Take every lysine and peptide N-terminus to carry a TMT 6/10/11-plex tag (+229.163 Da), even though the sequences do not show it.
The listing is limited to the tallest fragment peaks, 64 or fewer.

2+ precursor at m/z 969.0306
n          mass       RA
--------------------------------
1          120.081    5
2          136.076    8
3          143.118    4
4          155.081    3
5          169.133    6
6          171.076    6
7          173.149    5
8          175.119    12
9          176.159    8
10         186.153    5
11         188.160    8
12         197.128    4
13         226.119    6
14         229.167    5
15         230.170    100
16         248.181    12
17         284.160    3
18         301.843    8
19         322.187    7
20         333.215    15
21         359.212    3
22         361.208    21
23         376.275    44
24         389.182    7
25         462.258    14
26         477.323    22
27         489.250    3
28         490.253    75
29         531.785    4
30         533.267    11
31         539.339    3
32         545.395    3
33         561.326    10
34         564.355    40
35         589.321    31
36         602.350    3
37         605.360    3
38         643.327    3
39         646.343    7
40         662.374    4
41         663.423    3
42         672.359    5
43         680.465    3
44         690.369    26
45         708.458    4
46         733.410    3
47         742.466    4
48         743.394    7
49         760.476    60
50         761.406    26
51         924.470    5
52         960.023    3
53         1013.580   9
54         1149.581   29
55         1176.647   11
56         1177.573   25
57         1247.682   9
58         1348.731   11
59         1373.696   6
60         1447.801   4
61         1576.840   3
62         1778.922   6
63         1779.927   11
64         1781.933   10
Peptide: MEVTAYN(-nh3)GVPVSTK
Conf.: moderate
What each peak is:
y1 376.275
y2 477.323
y3 564.355
y4 663.423
y5 760.476
y8 1013.580
y9 1176.647
y10 1247.682
y11 1348.731
y12 1447.801
y13 1576.840
b1 361.208
b2 490.253
b3 589.321
b4 690.369
b5 761.406
b6 924.470
b9 1177.573
b11 1373.696
y5-H2O 742.466
b4-H2O 672.359
b5-H2O 743.394
a1 333.215
a2 462.258
a3 561.326
a4 662.374
a5 733.410
a9 1149.581
parent-H2O(2+) 960.023
int VP-CO 169.133
int VP 197.128
int PVS 284.160
immonium Y 136.076
whole tag 230.170

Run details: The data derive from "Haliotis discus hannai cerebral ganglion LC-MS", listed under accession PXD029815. The sample analysed here came from Haliotis discus hannai. Experimental condition: run type: fraction series; material: cerebral ganglion; time of day: 00:00 (group D) and 12:00 (group L) mixed in TMT set. The proteins were cleaved with trypsin. Instrument: LTQ FT, HCD.